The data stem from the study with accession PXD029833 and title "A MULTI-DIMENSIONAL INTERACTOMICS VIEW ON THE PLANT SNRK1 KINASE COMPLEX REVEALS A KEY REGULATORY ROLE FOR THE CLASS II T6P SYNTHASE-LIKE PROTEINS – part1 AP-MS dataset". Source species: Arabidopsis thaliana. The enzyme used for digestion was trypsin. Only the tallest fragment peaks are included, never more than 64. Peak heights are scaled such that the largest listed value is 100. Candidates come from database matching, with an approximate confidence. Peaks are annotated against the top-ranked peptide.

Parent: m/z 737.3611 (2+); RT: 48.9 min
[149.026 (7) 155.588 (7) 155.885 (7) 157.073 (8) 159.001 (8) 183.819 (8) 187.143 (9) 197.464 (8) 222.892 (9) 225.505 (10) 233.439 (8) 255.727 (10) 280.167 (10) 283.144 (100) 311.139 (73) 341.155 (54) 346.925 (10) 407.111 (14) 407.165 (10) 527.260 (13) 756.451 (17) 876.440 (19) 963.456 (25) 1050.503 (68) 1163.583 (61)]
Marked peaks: [(283.144, "a2"), (311.139, "b2"), (341.155, "y3"), (876.440, "y8"), (963.456, "y9"), (1050.503, "y10"), (1163.583, "y11")]
Candidate peptides:
1. YFLSSGFAFLHAN (probable, 90%)
Calculated mass: 1472.7089 Da; Error: -0.8 ppm; Backbone bonds with an ion: 5 of 12; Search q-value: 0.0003; Precursor neutral mass: 1472.708 Da